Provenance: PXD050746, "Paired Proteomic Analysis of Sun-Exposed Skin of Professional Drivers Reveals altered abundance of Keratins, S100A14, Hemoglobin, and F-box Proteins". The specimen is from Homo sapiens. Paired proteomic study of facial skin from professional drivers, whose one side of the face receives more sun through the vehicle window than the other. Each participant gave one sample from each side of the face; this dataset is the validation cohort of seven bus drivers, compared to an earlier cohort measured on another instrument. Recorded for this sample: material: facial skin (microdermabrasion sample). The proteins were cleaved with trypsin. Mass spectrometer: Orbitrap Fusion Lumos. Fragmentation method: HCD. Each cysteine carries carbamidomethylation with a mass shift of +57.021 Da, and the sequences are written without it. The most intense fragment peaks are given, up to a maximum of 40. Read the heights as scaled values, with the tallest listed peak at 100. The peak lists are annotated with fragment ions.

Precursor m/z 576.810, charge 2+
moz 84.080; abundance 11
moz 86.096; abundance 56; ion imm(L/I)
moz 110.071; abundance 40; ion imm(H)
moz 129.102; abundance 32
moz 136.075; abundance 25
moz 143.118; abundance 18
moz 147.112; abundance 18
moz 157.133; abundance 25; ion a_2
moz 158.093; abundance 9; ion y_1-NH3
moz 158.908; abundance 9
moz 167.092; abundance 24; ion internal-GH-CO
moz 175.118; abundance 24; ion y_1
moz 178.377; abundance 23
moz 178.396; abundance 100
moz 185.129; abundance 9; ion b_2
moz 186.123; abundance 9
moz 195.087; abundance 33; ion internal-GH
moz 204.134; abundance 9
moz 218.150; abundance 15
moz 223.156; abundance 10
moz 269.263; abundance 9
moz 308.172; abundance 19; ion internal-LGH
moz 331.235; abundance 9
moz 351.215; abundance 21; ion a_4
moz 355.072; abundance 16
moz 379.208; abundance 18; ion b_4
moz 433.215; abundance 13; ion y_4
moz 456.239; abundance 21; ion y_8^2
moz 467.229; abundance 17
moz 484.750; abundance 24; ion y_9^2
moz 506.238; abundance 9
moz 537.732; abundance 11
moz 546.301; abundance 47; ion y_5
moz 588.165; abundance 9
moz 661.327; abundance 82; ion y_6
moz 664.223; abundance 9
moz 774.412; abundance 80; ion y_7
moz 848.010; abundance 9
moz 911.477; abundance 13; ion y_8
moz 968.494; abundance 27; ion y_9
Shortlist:
  ALGHLDLSGNR (0.99)
Modifications: none; Formula: C48H81N17O16; Calculated mass: 1151.6047 Da; Explained intensity: 61%; Cleavages seen: 7 of 10